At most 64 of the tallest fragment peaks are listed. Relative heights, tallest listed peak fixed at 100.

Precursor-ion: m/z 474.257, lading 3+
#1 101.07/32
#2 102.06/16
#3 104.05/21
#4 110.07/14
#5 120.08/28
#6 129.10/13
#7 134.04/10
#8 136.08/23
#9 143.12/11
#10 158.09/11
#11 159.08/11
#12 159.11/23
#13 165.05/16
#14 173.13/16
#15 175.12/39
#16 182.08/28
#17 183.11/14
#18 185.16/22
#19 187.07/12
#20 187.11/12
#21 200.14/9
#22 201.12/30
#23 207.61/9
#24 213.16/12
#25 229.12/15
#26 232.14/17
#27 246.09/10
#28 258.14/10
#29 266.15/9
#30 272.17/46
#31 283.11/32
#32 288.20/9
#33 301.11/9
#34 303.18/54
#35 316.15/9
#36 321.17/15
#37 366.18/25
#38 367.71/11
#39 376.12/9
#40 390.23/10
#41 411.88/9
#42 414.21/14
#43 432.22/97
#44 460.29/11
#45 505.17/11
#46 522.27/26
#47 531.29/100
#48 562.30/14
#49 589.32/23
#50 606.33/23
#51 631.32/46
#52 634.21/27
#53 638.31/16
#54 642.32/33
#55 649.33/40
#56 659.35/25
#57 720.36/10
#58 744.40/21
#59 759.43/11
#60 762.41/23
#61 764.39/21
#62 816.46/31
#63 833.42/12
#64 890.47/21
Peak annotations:
- y1, 175.12
- y2, 232.14
- y3, 303.18
- y4, 432.22
- y5, 531.29
- y5(2+), 266.15
- y6, 659.35
- b2, 229.12
- b3, 366.18
- b5, 562.30
- b6, 649.33
- b7, 762.41
- b8, 890.47
- y1-NH3, 158.09
- y4-H2O, 414.21
- y4-H2O(2+), 207.61
- y6-NH3, 642.32
- y6-H2O(2+), 321.17
- b6-H2O, 631.32
- b7-H2O, 744.40
- a2, 201.12
- int(VS-CO), 159.11
- int(VS), 187.11
- imm. Q, 101.07
- imm. E, 102.06
- imm. H, 110.07
Possible sequences:
1. LDHPVSLQVEAGR (0.99)
Modified residues: none | Calculated monoisotopic mass: 1419.7470 Da | Share of listed intensity explained: 54% | Bonds covered: 10 of 12 | Neutral mass: 1419.749 Da
Apparently also in the isolation window: MGGLETAIR, charge 2, m/z 474.25; its peaks: b3 246.09, y2 288.20, y4 460.29, y7 759.43, y8 816.46

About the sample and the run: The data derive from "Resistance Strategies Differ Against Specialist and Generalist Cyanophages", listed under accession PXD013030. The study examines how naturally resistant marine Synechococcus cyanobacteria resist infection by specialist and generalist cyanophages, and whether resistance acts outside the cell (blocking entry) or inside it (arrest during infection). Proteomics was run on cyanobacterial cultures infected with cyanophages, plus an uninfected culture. Sample details: organism: Synechococcus; treatment: uninfected. Enzyme: trypsin. Acquired on Q Exactive with HCD.